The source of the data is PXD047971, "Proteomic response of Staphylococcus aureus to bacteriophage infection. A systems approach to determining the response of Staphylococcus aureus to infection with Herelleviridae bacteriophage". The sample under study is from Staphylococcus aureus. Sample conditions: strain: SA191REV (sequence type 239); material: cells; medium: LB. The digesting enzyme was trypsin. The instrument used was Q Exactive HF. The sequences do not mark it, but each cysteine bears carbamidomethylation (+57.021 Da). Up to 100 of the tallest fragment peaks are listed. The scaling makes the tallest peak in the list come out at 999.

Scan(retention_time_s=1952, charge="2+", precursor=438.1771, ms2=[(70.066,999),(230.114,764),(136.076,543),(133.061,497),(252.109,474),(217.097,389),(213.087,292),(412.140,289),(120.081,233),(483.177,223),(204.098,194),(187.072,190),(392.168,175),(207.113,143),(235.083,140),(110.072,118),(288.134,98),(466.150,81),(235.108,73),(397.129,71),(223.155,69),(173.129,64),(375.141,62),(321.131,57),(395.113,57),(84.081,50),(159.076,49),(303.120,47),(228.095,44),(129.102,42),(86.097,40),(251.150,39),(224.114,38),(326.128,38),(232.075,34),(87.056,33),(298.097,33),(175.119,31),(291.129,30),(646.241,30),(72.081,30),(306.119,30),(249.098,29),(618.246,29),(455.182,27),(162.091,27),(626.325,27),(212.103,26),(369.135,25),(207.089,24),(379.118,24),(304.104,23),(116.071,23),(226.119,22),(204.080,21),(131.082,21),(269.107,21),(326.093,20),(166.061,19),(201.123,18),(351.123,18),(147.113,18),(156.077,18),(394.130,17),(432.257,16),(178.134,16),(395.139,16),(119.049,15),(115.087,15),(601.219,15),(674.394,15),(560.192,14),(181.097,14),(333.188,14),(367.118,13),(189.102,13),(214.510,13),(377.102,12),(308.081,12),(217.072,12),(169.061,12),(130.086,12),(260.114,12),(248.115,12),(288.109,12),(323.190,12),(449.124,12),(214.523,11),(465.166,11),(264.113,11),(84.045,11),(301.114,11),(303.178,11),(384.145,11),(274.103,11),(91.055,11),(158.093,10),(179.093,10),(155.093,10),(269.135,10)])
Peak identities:
y(1) 133.061
y(2) 230.114
b(2) 252.109
b(3) 412.140
b(4) 483.177
b(5) 646.241
y(2)-H2O 212.103
y(2)-NH3 213.087
b(2)-NH3 235.083
b(3)-H2O 394.130
b(3)-NH3 395.113
b(4)-H2O 465.166
b(4)-NH3 466.150
a(1) 87.056
a(2) 224.114
a(3) 384.145
a(4) 455.182
a(5) 618.246
int(CA-CO) 204.080
int(AY-CO) 207.113
int(CA) 232.075
int(AY) 235.108
int(HC) 298.097
int(HCA) 369.135
int(CAY) 395.139
P immonium 70.066
H immonium 110.072
Y immonium 136.076
Peptide call: NHCAYPN
Confidence: 95%
PTMs: only the fixed ones; Intensity explained: 64%; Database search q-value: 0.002; Residues whose order the peaks leave open: N1-H2